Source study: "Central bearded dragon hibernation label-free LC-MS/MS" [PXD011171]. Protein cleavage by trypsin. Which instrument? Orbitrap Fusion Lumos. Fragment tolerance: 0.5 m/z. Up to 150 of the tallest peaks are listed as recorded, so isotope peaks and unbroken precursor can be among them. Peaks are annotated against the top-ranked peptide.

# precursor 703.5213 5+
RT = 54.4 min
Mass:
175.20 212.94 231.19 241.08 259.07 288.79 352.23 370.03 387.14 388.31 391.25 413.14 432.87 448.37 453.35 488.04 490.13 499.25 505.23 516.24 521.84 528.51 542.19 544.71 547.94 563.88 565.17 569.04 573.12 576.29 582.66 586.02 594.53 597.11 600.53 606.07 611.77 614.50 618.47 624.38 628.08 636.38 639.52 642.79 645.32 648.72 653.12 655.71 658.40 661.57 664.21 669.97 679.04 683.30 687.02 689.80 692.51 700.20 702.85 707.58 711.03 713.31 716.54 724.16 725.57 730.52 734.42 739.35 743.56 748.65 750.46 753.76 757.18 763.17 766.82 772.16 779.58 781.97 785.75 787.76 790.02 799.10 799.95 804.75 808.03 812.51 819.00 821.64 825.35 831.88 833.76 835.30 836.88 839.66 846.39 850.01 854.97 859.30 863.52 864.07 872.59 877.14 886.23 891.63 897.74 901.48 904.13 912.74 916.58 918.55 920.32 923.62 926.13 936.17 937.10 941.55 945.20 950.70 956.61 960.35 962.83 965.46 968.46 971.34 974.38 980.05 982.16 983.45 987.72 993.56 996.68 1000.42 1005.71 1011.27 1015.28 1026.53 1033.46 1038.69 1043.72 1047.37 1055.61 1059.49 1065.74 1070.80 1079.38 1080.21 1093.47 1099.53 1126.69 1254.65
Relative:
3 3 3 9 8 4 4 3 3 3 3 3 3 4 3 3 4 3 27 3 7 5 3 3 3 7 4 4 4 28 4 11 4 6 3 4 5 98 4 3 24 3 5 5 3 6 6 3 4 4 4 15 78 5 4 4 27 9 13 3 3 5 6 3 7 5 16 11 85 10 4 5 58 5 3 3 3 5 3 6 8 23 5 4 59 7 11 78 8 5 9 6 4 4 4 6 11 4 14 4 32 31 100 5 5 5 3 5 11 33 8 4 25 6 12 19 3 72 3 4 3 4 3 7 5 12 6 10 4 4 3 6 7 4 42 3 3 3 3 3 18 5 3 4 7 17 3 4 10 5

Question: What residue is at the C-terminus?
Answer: Arginine (R).

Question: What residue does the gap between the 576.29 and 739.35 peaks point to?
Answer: The two peaks differ by 163.06; this matches tyrosine (Y), residue mass 163.06.

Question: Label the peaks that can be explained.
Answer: 175.20 = y1 +R | 391.25 = y3 +SE | 505.23 = y5 +GG | 576.29 = y6 +A | 739.35 = y7 +Y | 586.02 = y10^2+ +QRF | 614.50 = y11^2+ +G | 679.04 = y12^2+ +E | 743.56 = y13^2+ +E | 808.03 = y14^2+ +E | 872.59 = y15^2+ +E | 918.55 = b8 | 1055.61 = b9 +H | 1126.69 = b10 +A | 1254.65 = b11 +Q | 628.08 = b11^2+ | 692.51 = b12^2+ +E | 757.18 = b13^2+ +E | 821.64 = b14^2+ +E | 886.23 = b15^2+ +E | 950.70 = b16^2+ +E | 1015.28 = b17^2+ +E | 926.13 = b23^3+ | 863.52 = y15-18^2+ | 941.55 = b16-18^2+ | 877.14 = b22^3+ or b15-18^2+ | 937.10 = y16^2+ or y24^3+ | 700.20 = precursor-18^5+

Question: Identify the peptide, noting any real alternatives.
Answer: VTSFRDLVHAQEEEEEEEEGQRFYAGGSER [very high]

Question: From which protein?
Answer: NSFL1 cofactor p47 (NSFL1C, A0ABM5G510), residues 71 to 100.

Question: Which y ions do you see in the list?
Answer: y1, y3, y5, y6, y7, y10, y11, y12, y13, y14 and y15.

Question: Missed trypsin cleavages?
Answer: After R5 and R22; 2 in total.

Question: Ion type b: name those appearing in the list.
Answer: b8, b9, b10, b11, b12, b13, b14, b15, b16, b17 and b23.